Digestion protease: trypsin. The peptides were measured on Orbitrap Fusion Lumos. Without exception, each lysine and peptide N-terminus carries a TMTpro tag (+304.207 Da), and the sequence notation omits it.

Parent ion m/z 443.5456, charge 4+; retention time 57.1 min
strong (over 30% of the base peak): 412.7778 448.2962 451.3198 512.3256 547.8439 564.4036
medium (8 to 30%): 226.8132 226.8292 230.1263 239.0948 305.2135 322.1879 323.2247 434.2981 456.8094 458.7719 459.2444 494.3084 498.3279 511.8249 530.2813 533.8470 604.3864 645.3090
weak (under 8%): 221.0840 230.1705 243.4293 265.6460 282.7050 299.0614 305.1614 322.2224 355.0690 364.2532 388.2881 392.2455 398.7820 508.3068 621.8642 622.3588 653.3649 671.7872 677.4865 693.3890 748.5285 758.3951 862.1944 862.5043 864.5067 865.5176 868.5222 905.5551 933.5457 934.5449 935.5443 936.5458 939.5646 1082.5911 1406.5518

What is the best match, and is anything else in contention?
{"SKAQALLK": 0.99}

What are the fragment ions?
282.7050 [y2 2+], 305.2135 [cleaved tag], 364.2532 [a1], 392.2455 [b1], 412.7778 [b2 2+], 448.2962 [b3 2+], 451.3198 [y1], 512.3256 [b4 2+], 547.8439 [b5 2+], 564.4036 [y2], 604.3864 [b6 2+], 677.4865 [y3], 748.5285 [y4]

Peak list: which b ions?
b1, b2, b3, b4, b5 and b6.

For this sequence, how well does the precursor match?
Since the calculated m/z is 443.5460, the error works out to -0.9 ppm.